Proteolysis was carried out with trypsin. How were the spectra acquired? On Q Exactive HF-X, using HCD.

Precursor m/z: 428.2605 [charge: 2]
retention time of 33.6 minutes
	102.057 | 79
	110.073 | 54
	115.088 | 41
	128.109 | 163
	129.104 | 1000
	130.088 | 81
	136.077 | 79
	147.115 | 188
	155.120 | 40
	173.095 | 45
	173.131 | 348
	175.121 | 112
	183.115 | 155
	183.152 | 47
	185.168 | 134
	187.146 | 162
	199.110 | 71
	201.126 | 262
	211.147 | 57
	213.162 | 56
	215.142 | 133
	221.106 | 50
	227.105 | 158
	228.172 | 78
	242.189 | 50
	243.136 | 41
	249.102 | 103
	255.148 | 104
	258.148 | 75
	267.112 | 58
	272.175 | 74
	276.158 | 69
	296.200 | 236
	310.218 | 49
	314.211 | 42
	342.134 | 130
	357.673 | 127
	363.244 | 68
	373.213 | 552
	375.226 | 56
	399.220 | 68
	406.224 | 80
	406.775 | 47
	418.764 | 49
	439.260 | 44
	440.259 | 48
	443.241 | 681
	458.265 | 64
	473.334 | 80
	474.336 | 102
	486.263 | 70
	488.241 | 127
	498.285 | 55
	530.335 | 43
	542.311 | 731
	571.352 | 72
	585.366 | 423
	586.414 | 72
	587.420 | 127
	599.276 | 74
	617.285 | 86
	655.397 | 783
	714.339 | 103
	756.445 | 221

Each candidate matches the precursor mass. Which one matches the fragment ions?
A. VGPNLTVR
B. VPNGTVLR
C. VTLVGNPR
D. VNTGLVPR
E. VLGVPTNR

VTLVGNPR, option C. Matched b and y fragment ions: 2 for A, 2 for B, 8 for C, 3 for D and 3 for E.

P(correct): 0.99
Explained peaks:
- 173.13: a2+
- 175.12: y1+
- 183.12: b2-H2O+
- 201.13: b2+
- 255.15: y2-NH3+
- 272.18: y2+
- 296.20: b3-H2O+
- 314.21: b3+
- 443.24: y4+
- 542.31: y5+
- 655.40: y6+
- 756.45: y7+
Probably mixed in: IKIESPEDPEK, charge 3, m/z 428.90; its peaks: y1+ 147.12, b2+ 242.19, y2+ 276.16, y3+ 373.21, y4+ 488.24, b5+ 571.35, y5+ 617.29, y6+ 714.34